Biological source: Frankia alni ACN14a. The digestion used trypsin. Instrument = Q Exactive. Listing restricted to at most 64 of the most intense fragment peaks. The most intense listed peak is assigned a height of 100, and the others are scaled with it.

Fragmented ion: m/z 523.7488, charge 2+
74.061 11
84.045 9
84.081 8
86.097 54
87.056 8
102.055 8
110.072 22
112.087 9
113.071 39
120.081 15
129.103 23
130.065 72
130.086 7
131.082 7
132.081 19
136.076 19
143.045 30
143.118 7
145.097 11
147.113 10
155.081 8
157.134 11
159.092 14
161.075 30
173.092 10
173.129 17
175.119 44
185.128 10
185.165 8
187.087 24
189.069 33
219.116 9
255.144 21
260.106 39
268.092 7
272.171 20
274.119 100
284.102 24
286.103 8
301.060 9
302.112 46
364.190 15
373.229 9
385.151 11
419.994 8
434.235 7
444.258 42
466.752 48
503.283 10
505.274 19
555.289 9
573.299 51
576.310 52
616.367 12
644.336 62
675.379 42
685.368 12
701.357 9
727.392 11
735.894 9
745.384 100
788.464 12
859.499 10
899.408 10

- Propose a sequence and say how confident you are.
  #1 DWTAEATPR (0.99)

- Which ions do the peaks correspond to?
  175.119 y1
272.171 y2
444.258 y4
573.299 y5
644.336 y6
745.384 y7
302.112 b2
255.144 y2-NH3
555.289 y5-H2O
364.190 y7-H2O 2+
284.102 b2-H2O
385.151 b3-H2O
274.119 a2
74.061 T immonium
84.045 E-H2O immonium
102.055 E immonium
112.087 R-NH3 immonium
159.092 W immonium

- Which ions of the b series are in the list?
  b2.